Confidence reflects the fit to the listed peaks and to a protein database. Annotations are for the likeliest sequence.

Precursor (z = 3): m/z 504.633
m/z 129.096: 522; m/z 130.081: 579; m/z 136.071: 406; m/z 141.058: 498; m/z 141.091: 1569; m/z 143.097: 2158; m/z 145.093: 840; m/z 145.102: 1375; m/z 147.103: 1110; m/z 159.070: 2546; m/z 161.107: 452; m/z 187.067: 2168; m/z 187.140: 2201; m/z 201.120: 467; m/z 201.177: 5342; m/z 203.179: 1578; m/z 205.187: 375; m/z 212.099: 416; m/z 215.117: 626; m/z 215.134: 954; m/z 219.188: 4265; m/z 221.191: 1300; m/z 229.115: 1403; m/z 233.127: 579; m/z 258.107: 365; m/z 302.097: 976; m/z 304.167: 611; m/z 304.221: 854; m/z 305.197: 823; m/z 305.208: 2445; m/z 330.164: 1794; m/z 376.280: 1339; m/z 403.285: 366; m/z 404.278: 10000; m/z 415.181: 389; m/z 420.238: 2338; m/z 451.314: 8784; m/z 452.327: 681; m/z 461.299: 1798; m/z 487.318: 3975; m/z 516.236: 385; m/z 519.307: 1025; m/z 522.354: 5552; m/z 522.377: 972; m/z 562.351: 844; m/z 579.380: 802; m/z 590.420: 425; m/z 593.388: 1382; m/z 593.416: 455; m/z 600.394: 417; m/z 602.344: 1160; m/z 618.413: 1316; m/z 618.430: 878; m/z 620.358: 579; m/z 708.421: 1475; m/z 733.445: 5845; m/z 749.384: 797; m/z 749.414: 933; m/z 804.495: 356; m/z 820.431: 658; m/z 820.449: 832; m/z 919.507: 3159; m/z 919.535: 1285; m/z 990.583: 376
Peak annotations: 258.107 int. ADA | 302.097 int. DAD | 330.164 int. TLD | 376.280 a_1 | 404.278 b_1 | 415.181 int. LDAD | 451.314 y_1 | 487.318 b_2-H2O | 522.354 y_2 | 590.420 a_3 | 593.388 y_3 | 600.394 b_3-H2O | 618.413 b_3 | 708.421 y_4 | 733.445 b_4 | 919.507 b_6
Suggested sequence: [+304.2054]-VTLDADAAK[+304.2054] (confident, 99%)
Modified residues: an iTRAQ 8-plex tag on the N-terminus and an iTRAQ 8-plex tag on K9; Elemental formula: C52[13C]14H114N16[15N]2O21; Intensity explained: 46%; Cleavages seen: 7 of 8; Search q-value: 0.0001; Observed mass: 1510.877 Da

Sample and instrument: The sample was prepared from Arachis hypogaea. Sample conditions: run type: fraction series; material: shell; extract: high-pH reversed-phase peptide fraction; itraq channels: mixed treatment conditions. The peptides come from proteins digested with trypsin. The instrument used was TripleTOF 5600.